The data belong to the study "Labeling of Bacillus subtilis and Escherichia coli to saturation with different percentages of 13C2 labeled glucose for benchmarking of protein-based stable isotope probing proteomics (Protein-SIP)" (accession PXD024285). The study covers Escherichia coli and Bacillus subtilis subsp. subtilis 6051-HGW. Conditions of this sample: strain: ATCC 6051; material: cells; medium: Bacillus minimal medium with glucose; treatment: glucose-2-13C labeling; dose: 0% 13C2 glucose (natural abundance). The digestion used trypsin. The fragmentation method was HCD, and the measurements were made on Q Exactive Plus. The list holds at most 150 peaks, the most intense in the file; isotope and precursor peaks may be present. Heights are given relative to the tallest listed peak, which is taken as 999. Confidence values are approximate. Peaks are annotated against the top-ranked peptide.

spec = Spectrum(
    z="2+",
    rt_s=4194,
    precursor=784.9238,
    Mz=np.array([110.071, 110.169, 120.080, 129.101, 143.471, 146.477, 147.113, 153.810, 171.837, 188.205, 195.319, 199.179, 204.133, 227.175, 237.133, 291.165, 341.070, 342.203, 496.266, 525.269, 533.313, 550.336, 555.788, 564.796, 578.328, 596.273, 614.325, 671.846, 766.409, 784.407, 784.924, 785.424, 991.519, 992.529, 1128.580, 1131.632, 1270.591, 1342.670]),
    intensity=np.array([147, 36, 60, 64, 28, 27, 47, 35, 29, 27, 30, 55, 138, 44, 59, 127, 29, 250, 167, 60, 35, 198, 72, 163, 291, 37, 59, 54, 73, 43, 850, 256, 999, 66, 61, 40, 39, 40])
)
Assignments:
- y1, 147.113
- y2, 204.133
- y3, 291.165
- y5, 525.269
- y8, 766.409
- y10, 991.519
- y10²⁺, 496.266
- y11, 1128.580
- y11²⁺, 564.796
- y12²⁺, 614.325
- y13, 1342.670
- y13²⁺, 671.846
- b2, 227.175
- b3, 342.203
- b5, 578.328
- b11, 1131.632
- y1-H2O, 129.101
- y11-H2O²⁺, 555.788
- a2, 199.179
- a5, 550.336
- p²⁺, 784.924
- int(VH), 237.133
- Imm-H, 110.071
- Imm-F, 120.080
- p²⁺ 13C, 785.424
- y10 13C, 992.529
First choice: LLDVHPQGAISFSGK
P(correct): 0.99
Other possibilities: n/a
Precursor mass error: -1.8 ppm | Intensity explained: 92% | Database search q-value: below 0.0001 | From protein: Iron-uptake system-binding protein (feuA, P40409) | Protein positions: 71-85 | Species: Bacillus subtilis